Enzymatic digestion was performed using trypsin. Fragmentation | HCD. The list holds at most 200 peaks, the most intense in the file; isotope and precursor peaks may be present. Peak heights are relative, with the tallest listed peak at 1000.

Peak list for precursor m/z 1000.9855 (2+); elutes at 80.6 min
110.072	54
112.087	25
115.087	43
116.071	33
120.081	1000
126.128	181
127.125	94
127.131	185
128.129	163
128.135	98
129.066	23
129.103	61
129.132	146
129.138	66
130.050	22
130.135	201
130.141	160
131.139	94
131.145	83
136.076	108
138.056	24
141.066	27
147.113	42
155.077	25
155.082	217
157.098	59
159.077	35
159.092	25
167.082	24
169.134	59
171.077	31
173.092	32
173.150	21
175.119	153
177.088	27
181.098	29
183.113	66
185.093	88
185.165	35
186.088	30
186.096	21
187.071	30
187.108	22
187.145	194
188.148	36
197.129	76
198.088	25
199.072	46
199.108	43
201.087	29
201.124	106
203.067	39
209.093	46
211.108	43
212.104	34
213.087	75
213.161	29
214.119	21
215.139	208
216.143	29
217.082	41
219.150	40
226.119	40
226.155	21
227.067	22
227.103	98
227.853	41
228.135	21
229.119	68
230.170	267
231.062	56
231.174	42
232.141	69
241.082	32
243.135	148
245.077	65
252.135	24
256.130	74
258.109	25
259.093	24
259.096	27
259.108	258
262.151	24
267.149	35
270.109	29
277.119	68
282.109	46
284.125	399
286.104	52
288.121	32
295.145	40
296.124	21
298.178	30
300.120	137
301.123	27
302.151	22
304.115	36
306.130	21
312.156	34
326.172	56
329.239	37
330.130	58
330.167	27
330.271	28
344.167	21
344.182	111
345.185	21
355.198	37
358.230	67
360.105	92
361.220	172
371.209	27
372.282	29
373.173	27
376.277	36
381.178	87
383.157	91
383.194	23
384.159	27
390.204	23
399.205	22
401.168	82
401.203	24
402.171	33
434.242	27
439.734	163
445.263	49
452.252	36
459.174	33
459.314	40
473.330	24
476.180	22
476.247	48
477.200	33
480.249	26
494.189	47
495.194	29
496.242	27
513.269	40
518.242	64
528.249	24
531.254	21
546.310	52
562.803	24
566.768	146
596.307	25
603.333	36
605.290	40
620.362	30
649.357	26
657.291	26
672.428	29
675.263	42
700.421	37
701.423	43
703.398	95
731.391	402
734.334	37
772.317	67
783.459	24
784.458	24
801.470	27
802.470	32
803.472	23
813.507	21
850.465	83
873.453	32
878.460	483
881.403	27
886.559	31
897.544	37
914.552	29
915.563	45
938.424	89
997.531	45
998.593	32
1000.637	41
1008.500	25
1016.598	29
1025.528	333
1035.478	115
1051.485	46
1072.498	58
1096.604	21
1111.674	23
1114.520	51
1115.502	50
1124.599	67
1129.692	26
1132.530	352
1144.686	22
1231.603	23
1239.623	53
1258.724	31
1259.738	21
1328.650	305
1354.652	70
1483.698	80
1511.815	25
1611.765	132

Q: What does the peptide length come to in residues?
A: The peptide is 18 residues long.

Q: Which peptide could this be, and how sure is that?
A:
* (ac)-SFLPGEPVPPGFEEDVSR - 0.99

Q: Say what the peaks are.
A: imm F 120.081, int. PGE 284.125, y10 1132.530, y12 1328.650, b2-H2O 259.108, reporter 130.135, reporter 127.131, reporter 126.128, y3 361.220, reporter 128.129, reporter 130.141, y1 175.119, y10 2+ 566.768, reporter 129.132, y15 1611.765, y9 1035.478, reporter 128.135, reporter 131.139, reporter 127.125, y8 938.424, int. PGEP 381.178, reporter 131.145, b2 277.119, reporter 129.138, y9 2+ 518.242, int. EPV 326.172, y10-H2O 1114.520, y10-NH3 1115.502, y4 476.247, int. PGFEED 675.263, y5 605.290, y6 734.334, y7 881.403, int. PGEPV 480.249, int. PPGFEE 657.291, imm R-NH3 112.087, int. PPG 252.135, y2 262.151, int. PPGFE 528.249, int. GEPV 383.194, y11 1231.603, b3 390.204, int. PPGF 399.205, int. PGF 302.151